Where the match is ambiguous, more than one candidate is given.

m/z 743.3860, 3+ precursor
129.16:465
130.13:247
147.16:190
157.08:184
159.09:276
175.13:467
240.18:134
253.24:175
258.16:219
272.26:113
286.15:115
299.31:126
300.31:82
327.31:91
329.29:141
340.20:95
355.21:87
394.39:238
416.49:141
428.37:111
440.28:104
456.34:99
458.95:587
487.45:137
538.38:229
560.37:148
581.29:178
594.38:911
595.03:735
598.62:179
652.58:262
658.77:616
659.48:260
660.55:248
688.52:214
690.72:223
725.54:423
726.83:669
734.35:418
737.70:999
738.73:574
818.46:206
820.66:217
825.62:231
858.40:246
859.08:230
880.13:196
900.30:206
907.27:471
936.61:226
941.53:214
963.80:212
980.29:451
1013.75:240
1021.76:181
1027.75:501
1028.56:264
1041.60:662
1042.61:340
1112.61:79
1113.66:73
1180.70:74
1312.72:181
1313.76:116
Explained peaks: y1-H2O 157.08 | y1 175.13 | b2-NH3 253.24 | y2-NH3 286.15 | a3 329.29 | b3-NH3 340.20 | y7++ 394.39 | y3 416.49 | b7++ 428.37 | y13+++ or y8++ 458.95 | y5 560.37 | y11++ 594.38 | prec-H2O+++ 737.70 | y16++ 880.13 | b17++ 907.27 | y17++ 936.61 | b18++ 963.80 | y18++ 980.29 | b19++ 1027.75 | b9 1041.60 | b9 isotope 1042.61 | b10 1112.61 | b12 1312.72 | b12 isotope 1313.76
Possible sequences: {"IRSLQEQADAAEERAGSLQR": "99%"}
PTMs: none | Molecular formula: C90H154N32O34 | Calculated mass: 2227.1305 Da | Precursor mass error: +2.5 ppm | Matched intensity: 44% | Cleavages seen: 12 of 19 | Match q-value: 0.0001 | From protein: Tropomyosin 1, alpha (Tpm1, E9Q455) | Residues the ladder does not order: I1-R2, Q5-Q7, A8-D9, A11-E12, R14-A15, G16-S17

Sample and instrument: The sample derives from Mus musculus. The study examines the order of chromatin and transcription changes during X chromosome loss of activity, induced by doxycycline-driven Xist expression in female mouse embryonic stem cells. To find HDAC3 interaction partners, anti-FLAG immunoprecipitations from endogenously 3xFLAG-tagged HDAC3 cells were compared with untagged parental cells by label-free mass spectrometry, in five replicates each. The protease here was trypsin. Instrument = Orbitrap Fusion; fragmentation = HCD. Fragment masses are of low resolution, good to about 0.5 m/z.